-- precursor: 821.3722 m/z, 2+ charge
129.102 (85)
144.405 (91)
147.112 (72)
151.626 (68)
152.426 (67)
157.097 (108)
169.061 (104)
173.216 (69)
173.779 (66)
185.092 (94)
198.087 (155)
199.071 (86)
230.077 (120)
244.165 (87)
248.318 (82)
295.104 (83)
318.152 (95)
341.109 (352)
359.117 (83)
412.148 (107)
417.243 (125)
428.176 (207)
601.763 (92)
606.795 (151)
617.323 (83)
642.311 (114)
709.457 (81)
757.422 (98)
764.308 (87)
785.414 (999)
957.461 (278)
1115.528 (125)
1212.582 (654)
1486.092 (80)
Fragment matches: 147.112 -> y1 | 417.243 -> y4 | 617.323 -> y6 | 785.414 -> y8 | 957.461 -> y10 | 1115.528 -> y12 | 1212.582 -> y13 | 606.795 -> y13(2+) | 642.311 -> y14(2+) | 359.117 -> b4 | 129.102 -> y1-18 | 169.061 -> b2-18 | 341.109 -> b4-18 | 412.148 -> b5-18 | 157.097 -> internal-PS-28 | 185.092 -> internal-PS | 230.077 -> internal-GGD | 428.176 -> internal-PSAGD
Potential peptides: {"EGGDAPSAGDPAAEQAAK": "highly likely"}
Modified residues: none; Formula: C66H104N20O29; Calculated mass: 1640.7278 Da; Explained intensity: 74%; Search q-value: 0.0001; Precursor neutral mass: 1640.730 Da

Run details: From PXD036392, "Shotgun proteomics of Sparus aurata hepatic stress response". Sampled organism(s): Sparus aurata. Experimental condition: material: liver; trial: net handling; time: 45 days. The digesting enzyme was trypsin. Acquisition was done on Q Exactive.